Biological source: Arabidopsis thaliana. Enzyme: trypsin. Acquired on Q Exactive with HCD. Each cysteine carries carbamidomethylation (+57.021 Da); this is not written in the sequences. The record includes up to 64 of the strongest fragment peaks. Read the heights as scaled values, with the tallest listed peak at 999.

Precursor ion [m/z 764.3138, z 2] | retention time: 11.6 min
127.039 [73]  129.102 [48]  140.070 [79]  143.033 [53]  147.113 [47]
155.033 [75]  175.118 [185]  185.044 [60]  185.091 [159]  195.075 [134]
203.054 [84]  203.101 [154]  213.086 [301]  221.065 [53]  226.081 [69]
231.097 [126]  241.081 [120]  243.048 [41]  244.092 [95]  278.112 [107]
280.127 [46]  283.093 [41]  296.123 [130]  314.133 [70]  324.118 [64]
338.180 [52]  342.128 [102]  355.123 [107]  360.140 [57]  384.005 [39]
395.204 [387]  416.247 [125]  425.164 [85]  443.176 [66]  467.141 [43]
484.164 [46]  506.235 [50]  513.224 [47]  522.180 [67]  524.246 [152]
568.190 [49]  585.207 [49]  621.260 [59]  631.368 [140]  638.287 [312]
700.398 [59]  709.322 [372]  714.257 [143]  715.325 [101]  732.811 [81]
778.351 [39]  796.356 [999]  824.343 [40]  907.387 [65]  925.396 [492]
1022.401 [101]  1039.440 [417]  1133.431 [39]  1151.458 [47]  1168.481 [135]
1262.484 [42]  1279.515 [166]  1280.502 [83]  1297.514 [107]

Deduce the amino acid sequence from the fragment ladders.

A neutral mass of 1526.613 Da follows from the precursor at m/z 764.3138 with charge 2+.

The y series goes from the C-terminus, and its starting value is water plus a proton (19.018):
y1 175.118: +156.100 = R
y2 338.180: +163.062 = Y
y3 395.204: +57.024 = G
y4 524.246: +129.042 = E
y5 638.287: +114.041 = N
y6 709.322: +71.035 = A
y7 796.356: +87.034 = S
y8 925.396: +129.040 = E
y9 1039.440: +114.044 = N
y10 1168.481: +129.041 = E
y11 1297.514: +129.033 = tentatively E
From the final y ion to the full peptide (MH+): 230.11 = a mass that would fit E + T, or M + V

The b series goes from the N-terminus, and its starting value is a proton (1.007):
b2 231.097: +230.090 = a mass that would fit E + T, or M + V
b3 360.140: +129.043 = tentatively E
b? 1133.431: +773.291 = a gap of unknown composition
What remains between the final b ion and the whole peptide (MH+, less water)? 376.18 = a gap of unknown composition

That gives [230.090][129.043]ENESANEGYR; these steps do not settle the rest.

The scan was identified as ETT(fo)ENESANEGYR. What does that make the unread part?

Gap 230.090 -> ET (230.090)
Gap 129.043 -> T(fo) (129.043)
Peptide mass: 1526.612 Da (calculated).

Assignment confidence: 85%
Peak annotations: 796.36 (y7), 925.40 (y8), 1039.44 (y9), 395.20 (y3), 709.32 (y6), 638.29 (y5), 213.09 (b2-H2O), 175.12 (y1), 1279.52 (y11-H2O), 203.10 (a2), 524.25 (y4), 714.26 (b6-H2O), 1168.48 (y10), 231.10 (b2), 1297.51 (y11), 342.13 (b3-H2O), 1022.40 (y9-NH3), 244.09 (EN internal), 1280.50 (y11-NH3), 226.08 (EN-H2O internal), 907.39 (y8-H2O), 621.26 (y5-NH3), 360.14 (b3), 338.18 (y2), 506.24 (y4-H2O), 585.21 (b5-H2O), 1151.46 (y10-NH3), 778.35 (y7-H2O), 1133.43 (b10)